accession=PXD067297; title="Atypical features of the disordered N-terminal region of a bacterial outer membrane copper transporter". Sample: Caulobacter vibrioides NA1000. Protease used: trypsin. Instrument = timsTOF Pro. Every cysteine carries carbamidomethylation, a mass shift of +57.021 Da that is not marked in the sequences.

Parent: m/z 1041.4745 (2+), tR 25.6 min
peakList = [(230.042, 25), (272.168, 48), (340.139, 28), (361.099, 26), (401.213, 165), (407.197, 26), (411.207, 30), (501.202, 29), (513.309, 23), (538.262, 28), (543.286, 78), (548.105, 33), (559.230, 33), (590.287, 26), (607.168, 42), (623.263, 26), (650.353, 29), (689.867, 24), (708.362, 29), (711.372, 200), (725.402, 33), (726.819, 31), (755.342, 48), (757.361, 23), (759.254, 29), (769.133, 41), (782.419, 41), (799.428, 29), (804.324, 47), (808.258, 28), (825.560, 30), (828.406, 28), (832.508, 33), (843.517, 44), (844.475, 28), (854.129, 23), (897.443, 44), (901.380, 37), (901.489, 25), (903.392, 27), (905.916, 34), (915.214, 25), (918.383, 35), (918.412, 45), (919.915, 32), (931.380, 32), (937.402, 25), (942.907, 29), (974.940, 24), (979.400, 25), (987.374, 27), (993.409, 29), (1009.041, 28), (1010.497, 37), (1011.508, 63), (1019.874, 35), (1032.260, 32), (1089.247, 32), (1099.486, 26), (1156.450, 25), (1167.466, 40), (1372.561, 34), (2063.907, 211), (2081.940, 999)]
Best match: VFYQDDTQTSDAPAAAEPR [high]
Mods: none
Calculated monoisotopic mass: 2080.9338 Da
Error: +0.3 ppm
Share of listed intensity explained: 47%
Bonds covered: 8 of 18
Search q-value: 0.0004
Protein: OstA-like protein (CCNA_03715, A0A0H3CDU2)
Neutral mass: 2080.934 Da
Order taken from the database: V1-F2, Y3-Q4, D5-S10, P13-A14, P18-R19
Peak annotations: 272.168 y2, 401.213 y3, 543.286 y5, 711.372 y7, 782.419 y8, 897.443 y9, 918.412 y17++, 538.262 b4, 979.400 b8-H2O, 2081.940 prec